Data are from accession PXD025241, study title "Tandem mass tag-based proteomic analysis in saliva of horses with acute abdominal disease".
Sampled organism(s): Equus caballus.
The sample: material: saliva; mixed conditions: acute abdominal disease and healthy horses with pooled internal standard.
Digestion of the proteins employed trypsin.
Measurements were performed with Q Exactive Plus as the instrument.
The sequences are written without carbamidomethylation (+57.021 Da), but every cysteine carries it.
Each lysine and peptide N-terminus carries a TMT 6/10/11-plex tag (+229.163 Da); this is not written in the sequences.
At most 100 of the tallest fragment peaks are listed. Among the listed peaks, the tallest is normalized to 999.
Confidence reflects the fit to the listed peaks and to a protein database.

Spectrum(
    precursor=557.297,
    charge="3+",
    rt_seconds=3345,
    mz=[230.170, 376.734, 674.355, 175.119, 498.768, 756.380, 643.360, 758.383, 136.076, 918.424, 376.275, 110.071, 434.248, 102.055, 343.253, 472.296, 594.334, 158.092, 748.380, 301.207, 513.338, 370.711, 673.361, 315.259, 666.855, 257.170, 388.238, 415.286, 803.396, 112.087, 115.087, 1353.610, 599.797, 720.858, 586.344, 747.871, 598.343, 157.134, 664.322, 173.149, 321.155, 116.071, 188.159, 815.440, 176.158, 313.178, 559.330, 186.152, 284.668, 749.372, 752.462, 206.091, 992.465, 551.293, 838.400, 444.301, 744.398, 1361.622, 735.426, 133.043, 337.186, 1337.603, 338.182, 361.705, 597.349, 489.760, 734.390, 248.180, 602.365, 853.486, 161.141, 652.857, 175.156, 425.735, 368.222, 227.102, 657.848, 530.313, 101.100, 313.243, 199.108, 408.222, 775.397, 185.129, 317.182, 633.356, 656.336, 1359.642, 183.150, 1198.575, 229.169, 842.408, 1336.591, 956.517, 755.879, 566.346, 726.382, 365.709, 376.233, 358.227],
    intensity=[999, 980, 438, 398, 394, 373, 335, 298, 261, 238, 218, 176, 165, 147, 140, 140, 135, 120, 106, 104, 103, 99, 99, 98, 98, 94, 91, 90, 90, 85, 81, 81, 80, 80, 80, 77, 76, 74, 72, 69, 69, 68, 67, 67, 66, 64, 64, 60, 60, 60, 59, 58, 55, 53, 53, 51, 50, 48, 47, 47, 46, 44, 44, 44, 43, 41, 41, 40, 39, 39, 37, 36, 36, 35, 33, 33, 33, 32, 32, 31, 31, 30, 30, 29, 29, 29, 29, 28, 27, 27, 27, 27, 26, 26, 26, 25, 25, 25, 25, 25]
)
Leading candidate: LESDEDGKYR, almost certain, 99%
Formula: C66[13C]8H118N16[15N]2O25
Calculated mass: 1668.8725 Da
Matched intensity: 55%
Measured neutral mass: 1668.869 Da
Order taken from the database: G7-K8
Interpreted peaks:
imm(E) 102.055
imm(R-NH3) 112.087
imm(Y) 136.076
y1-NH3 158.092
y1 175.119
whole tag 230.170
a1 315.259
y2-NH3 321.155
y2 338.182
b1 343.253
y4-NH3^2 368.222
y4^2 376.734
GK internal 415.286
y5-NH3^2 425.735
y5^2 434.248
a2 444.301
b2 472.296
y6-H2O^2 489.760
y6^2 498.768
DGK internal 530.313
prec-H2O^3 551.293
b3 559.330
y8^2 599.797
b8-H2O^2 657.848
y9^2 664.322
b8^2 666.855
b4 674.355
b9^2 748.380
y4 752.462
a5 775.397
b5 803.396
b6 918.424